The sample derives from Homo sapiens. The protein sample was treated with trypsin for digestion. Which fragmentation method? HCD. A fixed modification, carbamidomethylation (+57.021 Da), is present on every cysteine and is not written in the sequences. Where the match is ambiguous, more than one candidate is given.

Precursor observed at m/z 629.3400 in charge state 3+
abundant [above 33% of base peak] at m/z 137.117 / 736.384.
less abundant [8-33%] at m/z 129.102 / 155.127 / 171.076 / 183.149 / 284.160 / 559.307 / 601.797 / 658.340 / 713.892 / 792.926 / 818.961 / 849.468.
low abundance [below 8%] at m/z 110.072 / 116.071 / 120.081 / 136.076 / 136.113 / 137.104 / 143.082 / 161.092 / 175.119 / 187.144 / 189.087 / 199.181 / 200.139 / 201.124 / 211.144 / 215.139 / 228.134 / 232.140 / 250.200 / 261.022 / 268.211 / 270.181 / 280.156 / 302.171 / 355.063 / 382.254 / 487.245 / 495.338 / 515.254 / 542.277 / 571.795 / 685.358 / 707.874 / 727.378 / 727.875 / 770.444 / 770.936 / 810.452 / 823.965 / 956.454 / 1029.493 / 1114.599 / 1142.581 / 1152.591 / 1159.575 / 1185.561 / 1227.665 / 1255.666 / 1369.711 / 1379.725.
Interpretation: STLLGVLTQGELDNGRGR
Assignment confidence: 99%
Calculated mass: 1885.0017 Da; Protein match: GTP-binding protein 2 (GTPBP2, Q9BX10); Organism: Homo sapiens; Precursor neutral mass: 1884.998 Da; Order not shown by the fragments: S1-T2, T8-Q9, G10-D13, N14-R16
Peak identities: 175.119 -> y1 +R, 232.140 -> y2 +G, 559.307 -> y5 +NGR, 280.156 -> y5++, 487.245 -> y9++, 601.797 -> y11++ +TQ, 658.340 -> y12++ +L, 707.874 -> y13++ +V, 736.384 -> y14++ +G, 792.926 -> y15++ +L, 849.468 -> y16++ +L, 189.087 -> b2 +ST, 302.171 -> b3 +L, 542.277 -> y5-NH3, 956.454 -> y9-NH3, 1185.561 -> y11-NH3, 727.378 -> y14-H2O++, 727.875 -> y14-NH3++, 171.076 -> b2-H2O, 284.160 -> b3-H2O, 161.092 -> a2, 187.144 -> TL-CO internal, 215.139 -> TL internal, 270.181 -> LGV internal